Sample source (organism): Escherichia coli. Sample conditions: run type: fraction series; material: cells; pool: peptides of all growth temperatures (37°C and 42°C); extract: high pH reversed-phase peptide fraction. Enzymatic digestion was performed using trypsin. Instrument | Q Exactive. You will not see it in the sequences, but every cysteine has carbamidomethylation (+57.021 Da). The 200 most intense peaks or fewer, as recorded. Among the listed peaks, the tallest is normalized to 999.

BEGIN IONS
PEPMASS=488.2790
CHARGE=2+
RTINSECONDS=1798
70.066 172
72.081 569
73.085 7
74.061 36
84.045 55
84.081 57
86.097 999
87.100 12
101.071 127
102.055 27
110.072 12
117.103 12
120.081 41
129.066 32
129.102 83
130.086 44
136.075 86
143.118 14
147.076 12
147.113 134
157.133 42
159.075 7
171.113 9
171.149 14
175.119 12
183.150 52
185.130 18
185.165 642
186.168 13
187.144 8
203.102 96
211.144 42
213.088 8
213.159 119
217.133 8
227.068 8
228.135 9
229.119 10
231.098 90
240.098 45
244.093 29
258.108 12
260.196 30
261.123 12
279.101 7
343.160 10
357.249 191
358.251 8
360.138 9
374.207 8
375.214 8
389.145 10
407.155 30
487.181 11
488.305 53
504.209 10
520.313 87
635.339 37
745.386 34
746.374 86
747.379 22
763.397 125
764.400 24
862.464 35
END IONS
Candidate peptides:
- LVQDYPIK [very high]
PTMs: none
Monoisotopic mass: 974.5437 Da
Error: -0.2 ppm
Matched intensity: 86%
Cleavages seen: 7 of 7
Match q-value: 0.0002
Protein: Putative glutamine amidotransferase YafJ (yafJ, Q47147)
Precursor neutral mass: 974.543 Da
Order not shown by the fragments: none
Fragment annotation: P immonium = 70.07; V immonium = 72.08; V immonium 13C = 73.09; Q-NH3 immonium = 84.05; K-NH3 immonium = 84.08; L/I immonium = 86.10; L/I immonium 13C = 87.10; Q immonium = 101.07; y1-H2O = 129.10; y1-NH3 = 130.09; Y immonium = 136.08; y1 = 147.11; internal PI-CO = 183.15; a2 = 185.17; a2 13C = 186.17; internal PI = 211.14; b2 = 213.16; internal VQ = 228.14; internal QD = 244.09; y2 = 260.20; internal YP = 261.12; internal VQD = 343.16; y3 = 357.25; y3 13C = 358.25; internal YPI = 374.21; internal QDY = 407.16; internal QDYP = 504.21; y4 = 520.31; y5 = 635.34; y6-H2O = 745.39; y6-NH3 = 746.37; y6-NH3 13C = 747.38; y6 = 763.40; y6 13C = 764.40; y7 = 862.46